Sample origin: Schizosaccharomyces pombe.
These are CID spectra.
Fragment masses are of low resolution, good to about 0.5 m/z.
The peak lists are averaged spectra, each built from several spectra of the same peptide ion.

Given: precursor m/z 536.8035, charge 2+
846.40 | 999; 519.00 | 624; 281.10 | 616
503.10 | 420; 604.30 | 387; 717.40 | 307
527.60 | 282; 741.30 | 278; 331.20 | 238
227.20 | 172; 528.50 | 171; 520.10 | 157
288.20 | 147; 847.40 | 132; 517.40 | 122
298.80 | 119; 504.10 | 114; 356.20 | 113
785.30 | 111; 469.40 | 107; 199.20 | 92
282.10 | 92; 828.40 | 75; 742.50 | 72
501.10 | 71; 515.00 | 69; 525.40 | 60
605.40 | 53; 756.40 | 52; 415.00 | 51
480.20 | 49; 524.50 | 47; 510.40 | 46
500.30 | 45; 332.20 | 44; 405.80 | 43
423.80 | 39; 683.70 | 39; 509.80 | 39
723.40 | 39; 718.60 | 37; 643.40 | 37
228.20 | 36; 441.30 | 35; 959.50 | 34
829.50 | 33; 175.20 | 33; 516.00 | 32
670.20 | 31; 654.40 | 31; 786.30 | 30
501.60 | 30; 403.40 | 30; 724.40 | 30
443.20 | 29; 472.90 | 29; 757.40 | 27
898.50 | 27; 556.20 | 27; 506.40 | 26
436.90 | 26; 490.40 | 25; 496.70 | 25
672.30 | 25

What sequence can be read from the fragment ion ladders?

Neutral precursor mass: 1071.592 Da, from m/z 536.8035 at charge 2+.

Here is the y series, read from the C-terminus and starting from water plus a proton (19.018):
y1 175.20: +156.18 = R
y2 288.20: +113.00 = L/I
y4 517.40: +229.20 = a gap that fits D + N, or K/Q + T (order open)
y5 604.30: +86.90 = S
y6 717.40: +113.10 = L/I
y7 846.40: +129.00 = E
y8 959.50: +113.10 = L/I
How far from the last y ion to MH+? 113.10 = L/I

b ions in order from the N-terminus, measured from a proton (1.007):
b2 227.20: +226.19 = a gap that fits E + P, or L/I + L/I (order open)
b3 356.20: +129.00 = E
b4 469.40: +113.20 = L/I
b? 785.30: +315.90 = a gap, not read here
b? 898.50: +113.20 = L/I
Last b ion to whole peptide (MH+, less water): 156.09 = R

From these steps alone: LLELS(229.20 Da)LR. L = Leu or Ile.

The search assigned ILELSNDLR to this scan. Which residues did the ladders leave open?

229.20 = ND (calculated 229.070)
Total: 1071.592 Da calculated, 1071.592 Da from the precursor.

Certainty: almost certain
Peak annotations: 175.20 = y1 | 199.20 = a2 | 227.20 = b2 | 288.20 = y2 | 356.20 = b3 | 423.80 = y7++ | 441.30 = a4 | 469.40 = b4 | 500.30 = y4-NH3 | 517.40 = y4 | 527.60 = parent-H2O++ | 604.30 = y5 | 605.40 = y5 isotope | 717.40 = y6 | 718.60 = y6 isotope | 785.30 = b7 | 786.30 = b7 isotope | 828.40 = y7-H2O | 846.40 = y7 | 847.40 = y7 isotope | 898.50 = b8 | 959.50 = y8